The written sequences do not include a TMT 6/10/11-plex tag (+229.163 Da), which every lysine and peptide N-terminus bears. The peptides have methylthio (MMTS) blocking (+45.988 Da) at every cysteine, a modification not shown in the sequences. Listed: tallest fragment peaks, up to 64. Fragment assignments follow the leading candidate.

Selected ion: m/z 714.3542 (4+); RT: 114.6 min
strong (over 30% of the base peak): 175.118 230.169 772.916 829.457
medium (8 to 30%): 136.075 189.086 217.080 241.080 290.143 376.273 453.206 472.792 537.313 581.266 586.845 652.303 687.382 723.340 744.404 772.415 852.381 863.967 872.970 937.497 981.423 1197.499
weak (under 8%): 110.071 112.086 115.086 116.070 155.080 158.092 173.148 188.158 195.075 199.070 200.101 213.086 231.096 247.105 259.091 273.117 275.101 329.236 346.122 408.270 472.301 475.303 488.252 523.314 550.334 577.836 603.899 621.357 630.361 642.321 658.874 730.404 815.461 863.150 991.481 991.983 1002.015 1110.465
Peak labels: 175.118 y1 | 290.143 y2 | 453.206 y3 | 581.266 y4 | 652.303 y5 | 723.340 y6 | 852.381 y7 | 981.423 y8 | 1110.465 y9 | 1197.499 y10 | 329.236 b1 | 408.270 b3++ | 472.792 b4++ | 537.313 b5++ | 586.845 b6++ | 630.361 b7++ | 658.874 b8++ | 687.382 b9++ | 744.404 b11++ | 772.916 b12++ | 829.457 b13++ | 872.970 b14++ | 937.497 b15++ | 1002.015 b16++ | 158.092 y1-NH3 | 273.117 y2-NH3 | 577.836 b6-H2O++ | 621.357 b7-H2O++ | 863.967 b14-H2O++ | 189.086 SE-CO internal | 199.070 SE-H2O internal | 200.101 AQ internal | 217.080 SE internal | 231.096 EE-CO internal | 241.080 EE-H2O internal | 259.091 EE internal | 346.122 SEE internal | 112.086 immonium R-NH3 | 136.075 immonium Y | 230.169 whole tag
First choice: VEKEEVSGGGGGISEEEAAQYDR
How sure: 99%
PTMs: only the fixed ones
Calculated mass: 2853.4034 Da
Mass error: -5.5 ppm
Cleavages seen: 20 of 22
Precursor neutral mass: 2853.388 Da
Stretches of unproven order: E2-K3

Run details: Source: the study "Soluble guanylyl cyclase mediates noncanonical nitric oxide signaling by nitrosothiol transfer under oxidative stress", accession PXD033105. Organisms in this study: Mus musculus and Rattus norvegicus. The proteins were cleaved with trypsin. Which instrument? Q Exactive HF.